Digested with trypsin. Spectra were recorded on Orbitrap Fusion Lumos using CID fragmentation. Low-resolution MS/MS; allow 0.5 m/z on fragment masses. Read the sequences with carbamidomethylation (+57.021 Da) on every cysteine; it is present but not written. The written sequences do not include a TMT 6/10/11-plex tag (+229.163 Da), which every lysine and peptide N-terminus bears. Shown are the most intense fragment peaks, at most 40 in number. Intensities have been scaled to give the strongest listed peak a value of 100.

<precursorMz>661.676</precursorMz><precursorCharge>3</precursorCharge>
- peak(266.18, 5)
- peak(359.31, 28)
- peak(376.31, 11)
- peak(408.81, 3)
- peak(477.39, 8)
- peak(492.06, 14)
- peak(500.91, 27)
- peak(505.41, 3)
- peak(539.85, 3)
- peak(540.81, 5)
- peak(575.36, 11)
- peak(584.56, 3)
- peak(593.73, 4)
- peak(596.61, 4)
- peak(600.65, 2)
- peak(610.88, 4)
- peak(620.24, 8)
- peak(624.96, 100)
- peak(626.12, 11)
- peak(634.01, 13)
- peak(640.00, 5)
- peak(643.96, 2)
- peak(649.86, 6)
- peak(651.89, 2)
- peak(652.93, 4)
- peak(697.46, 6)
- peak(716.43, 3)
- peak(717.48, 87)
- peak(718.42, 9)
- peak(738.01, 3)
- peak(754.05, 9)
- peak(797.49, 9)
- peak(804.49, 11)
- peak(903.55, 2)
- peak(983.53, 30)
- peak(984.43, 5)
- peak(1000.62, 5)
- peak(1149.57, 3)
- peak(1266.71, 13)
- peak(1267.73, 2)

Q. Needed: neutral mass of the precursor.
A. 1982.006 Da, i.e. (m/z − 1.00728) × 3.

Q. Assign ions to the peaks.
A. y1-NH3 or y4++ (359.31), y1 (376.31), y5++ (408.81), y7-H2O++ (492.06), y7++ (500.91), y2 (505.41), b6++ (540.81), b7-H2O++ (575.36), b7++ (584.56), y8++ (593.73), y3 (620.24), b8-H2O++ (624.96), b8++ (634.01), y4 (717.48), y4 iso1 (718.42), b4 or y11++ (797.49), b11++ (804.49), y6 (903.55), b5 (983.53), b5 iso1 (984.43), y7 (1000.62), b7-H2O (1149.57), b8 (1266.71), b8 iso1 (1267.73)

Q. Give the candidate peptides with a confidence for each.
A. {"CLYMWPSVPDEK": 0.99}

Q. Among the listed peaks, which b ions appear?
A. b5, b6, b7, b8 and b11.

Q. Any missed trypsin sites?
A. No missed cleavages.

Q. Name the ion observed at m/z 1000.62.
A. Ion: y7. m/z: 1000.62. Corresponds to the last 7 residues (PSVPDEK), charge 1+.